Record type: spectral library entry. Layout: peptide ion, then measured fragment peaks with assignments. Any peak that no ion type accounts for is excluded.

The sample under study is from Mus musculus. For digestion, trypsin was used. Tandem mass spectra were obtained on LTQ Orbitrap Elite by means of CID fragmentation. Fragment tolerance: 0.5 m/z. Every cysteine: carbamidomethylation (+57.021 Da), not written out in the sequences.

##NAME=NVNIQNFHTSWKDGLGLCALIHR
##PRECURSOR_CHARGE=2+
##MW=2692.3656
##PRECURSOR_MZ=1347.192
Product m/z & Height & label \\
538.4 & 0.03 & y4 \\
769.5 & 0.07 & y6 \\
882.8 & 0.02 & y7 \\
939.6 & 0.20 & y8 \\
940.8 & 0.04 & y8 13C \\
967.7 & 0.04 & b8 \\
1050.6 & 0.06 & b9-H2O \\
1068.5 & 0.05 & b9 \\
1069.7 & 0.04 & b9 13C \\
1109.7 & 1.00 & y10 \\
1110.7 & 0.45 & y10 13C \\
1137.7 & 0.03 & b10-H2O \\
1138.7 & 0.04 & b10-NH3 \\
1155.8 & 0.02 & b10 \\
1224.7 & 0.20 & y11 \\
1323.8 & 0.05 & b11-H2O \\
1353.0 & 0.04 & y12 \\
1538.9 & 0.07 & y13 \\
1566.9 & 0.16 & b13-H2O \\
1567.9 & 0.19 & b13-NH3 \\
1569.0 & 0.03 & b13-NH3 13C \\
1584.8 & 0.31 & b13 \\
1585.8 & 0.26 & b13 13C \\
1608.1 & 0.02 & y14-H2O \\
1626.0 & 0.15 & y14 \\
1626.9 & 0.09 & y14 13C \\
1727.1 & 0.16 & y15 \\
1728.2 & 0.13 & y15 13C \\
1864.2 & 0.08 & y16 \\
Assignment confidence: secure, 99%